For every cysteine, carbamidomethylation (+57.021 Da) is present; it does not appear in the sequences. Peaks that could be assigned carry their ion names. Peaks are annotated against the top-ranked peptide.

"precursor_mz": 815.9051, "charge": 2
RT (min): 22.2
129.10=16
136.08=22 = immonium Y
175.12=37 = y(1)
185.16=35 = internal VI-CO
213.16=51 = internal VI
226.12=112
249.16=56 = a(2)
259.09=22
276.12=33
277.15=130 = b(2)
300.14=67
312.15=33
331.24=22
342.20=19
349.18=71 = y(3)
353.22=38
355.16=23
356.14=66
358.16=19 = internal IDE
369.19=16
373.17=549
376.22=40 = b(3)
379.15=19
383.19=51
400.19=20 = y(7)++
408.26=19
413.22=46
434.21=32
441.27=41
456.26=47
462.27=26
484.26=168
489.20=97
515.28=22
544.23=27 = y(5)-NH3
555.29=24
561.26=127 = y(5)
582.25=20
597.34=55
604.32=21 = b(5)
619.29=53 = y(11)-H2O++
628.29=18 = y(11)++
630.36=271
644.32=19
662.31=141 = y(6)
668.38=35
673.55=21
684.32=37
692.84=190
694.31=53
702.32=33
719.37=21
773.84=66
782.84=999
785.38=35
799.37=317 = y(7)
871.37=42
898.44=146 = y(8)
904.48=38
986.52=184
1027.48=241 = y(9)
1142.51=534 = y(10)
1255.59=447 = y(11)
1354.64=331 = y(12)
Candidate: IYVIDEVHTPDSSR
How sure: 99%
Modified residues: none | Elemental formula: C71H111N19O25 | Explained intensity: 44% | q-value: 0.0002 | Observed mass: 1629.796 Da | Residues the ladder does not order: I1-Y2, P10-D11

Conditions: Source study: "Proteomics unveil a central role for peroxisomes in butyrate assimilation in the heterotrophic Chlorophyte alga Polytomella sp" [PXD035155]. This one is from Polytomella sp. SAG 198.80. Digested with trypsin. Spectra from Q Exactive HF.